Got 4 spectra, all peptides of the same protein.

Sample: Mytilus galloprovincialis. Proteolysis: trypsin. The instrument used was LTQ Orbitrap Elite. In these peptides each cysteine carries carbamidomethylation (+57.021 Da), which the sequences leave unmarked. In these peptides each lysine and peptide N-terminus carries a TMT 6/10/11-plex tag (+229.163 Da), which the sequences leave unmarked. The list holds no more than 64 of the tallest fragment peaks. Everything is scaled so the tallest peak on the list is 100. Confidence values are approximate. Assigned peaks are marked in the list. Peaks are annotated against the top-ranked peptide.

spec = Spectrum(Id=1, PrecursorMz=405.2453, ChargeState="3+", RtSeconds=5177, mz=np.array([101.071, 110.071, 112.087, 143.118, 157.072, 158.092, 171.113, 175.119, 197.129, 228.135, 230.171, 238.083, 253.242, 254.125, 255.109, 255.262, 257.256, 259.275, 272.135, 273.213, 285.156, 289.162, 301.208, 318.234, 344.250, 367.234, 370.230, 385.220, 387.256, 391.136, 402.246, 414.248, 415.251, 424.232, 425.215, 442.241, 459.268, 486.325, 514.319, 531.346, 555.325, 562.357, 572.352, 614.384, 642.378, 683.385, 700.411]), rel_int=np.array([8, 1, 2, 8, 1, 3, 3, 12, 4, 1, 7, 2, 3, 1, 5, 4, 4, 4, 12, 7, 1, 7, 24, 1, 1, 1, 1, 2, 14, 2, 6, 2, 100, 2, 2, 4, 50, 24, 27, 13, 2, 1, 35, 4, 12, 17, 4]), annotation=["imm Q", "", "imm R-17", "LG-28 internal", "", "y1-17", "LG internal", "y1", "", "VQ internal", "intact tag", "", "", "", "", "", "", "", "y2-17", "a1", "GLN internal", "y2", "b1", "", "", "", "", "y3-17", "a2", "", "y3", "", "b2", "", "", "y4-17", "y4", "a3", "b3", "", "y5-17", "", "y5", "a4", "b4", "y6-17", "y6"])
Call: ANVQLGLNR, 99%

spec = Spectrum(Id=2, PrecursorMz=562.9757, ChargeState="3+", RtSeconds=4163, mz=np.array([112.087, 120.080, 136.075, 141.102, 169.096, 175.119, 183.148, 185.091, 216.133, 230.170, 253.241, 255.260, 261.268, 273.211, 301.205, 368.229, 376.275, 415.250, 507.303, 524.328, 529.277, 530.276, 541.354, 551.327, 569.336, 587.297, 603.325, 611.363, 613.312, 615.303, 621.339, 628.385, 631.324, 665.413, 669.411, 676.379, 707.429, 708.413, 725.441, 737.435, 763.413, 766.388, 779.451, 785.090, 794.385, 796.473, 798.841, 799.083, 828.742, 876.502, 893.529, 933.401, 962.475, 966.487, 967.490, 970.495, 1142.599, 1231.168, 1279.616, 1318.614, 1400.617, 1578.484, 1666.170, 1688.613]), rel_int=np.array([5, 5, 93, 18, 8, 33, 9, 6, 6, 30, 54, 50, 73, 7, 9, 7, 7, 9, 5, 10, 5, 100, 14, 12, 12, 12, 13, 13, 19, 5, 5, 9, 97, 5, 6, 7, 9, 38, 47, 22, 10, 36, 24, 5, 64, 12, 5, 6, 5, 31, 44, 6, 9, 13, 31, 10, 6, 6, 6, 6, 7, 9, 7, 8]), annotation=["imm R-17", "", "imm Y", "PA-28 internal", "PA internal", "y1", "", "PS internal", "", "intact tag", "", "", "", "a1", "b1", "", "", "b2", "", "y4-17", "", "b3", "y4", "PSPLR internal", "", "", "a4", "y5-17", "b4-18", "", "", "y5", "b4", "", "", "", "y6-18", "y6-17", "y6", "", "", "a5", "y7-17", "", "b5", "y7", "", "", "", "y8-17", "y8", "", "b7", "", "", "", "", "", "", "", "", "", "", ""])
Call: ANDTYPAPSPLRR, 99%

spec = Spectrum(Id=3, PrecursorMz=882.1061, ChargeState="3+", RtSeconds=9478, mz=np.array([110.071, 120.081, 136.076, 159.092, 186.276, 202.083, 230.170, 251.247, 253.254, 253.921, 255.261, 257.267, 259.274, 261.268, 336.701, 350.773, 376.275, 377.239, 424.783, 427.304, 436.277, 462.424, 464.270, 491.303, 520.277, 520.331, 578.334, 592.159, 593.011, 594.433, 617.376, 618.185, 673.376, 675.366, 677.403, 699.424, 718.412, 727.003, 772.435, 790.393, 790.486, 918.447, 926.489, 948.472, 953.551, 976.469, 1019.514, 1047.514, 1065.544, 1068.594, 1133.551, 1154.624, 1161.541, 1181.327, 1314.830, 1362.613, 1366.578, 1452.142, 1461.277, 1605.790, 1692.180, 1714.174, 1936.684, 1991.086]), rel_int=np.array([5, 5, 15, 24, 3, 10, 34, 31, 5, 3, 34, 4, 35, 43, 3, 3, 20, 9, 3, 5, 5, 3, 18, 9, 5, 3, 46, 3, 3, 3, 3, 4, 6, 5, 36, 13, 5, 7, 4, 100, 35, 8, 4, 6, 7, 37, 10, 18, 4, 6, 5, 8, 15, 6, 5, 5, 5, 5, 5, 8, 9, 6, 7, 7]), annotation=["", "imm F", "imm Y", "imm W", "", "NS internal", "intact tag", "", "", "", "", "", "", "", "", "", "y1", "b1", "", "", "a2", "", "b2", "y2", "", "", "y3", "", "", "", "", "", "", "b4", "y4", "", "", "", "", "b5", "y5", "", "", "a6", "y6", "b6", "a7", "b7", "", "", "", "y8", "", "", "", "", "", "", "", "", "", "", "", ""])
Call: FSPNDWANSNQSNYLVSDK, 99%

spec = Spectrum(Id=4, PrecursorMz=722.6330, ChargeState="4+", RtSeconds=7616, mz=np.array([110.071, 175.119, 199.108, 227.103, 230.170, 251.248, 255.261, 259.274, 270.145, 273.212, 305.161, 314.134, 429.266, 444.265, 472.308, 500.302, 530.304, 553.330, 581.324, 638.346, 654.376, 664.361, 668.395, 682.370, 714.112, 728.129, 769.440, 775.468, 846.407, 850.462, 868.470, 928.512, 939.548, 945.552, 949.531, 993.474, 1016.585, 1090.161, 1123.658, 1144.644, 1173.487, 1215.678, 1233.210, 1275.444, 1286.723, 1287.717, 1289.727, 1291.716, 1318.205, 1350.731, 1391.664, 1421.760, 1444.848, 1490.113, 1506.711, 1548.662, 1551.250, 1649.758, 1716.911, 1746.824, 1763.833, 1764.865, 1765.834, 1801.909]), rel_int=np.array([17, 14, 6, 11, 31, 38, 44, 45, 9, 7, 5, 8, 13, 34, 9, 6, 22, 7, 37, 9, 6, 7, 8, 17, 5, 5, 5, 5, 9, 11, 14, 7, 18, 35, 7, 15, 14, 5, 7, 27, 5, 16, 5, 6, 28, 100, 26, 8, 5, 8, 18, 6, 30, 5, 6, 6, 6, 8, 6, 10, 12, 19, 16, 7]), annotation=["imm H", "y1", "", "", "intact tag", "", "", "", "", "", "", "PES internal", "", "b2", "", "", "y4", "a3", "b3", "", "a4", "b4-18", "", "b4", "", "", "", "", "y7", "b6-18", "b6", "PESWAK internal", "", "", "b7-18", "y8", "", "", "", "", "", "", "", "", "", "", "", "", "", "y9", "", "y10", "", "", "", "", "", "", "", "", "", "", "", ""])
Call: VDHTVSVPESWAKFSNDNIQR, 99%
Likely also present: AQAPATIGLAFR, charge 2, m/z 722.93; its peaks: 429.266 -> b2, 500.302 -> b3, 668.395 -> b5, 769.440 -> b6, 939.548 -> b8, 945.552 -> y9, 1016.585 -> y10, 1144.644 -> y11

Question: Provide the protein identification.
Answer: Tektin (MGAL_10B026084, A0A8B6GHQ1).

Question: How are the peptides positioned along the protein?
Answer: ANDTYPAPSPLRR (73-85), FSPNDWANSNQSNYLVSDK (146-164), ANVQLGLNR (292-300), VDHTVSVPESWAKFSNDNIQR (342-362).

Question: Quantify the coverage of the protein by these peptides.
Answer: Together they cover 62 out of 541 residues (11%).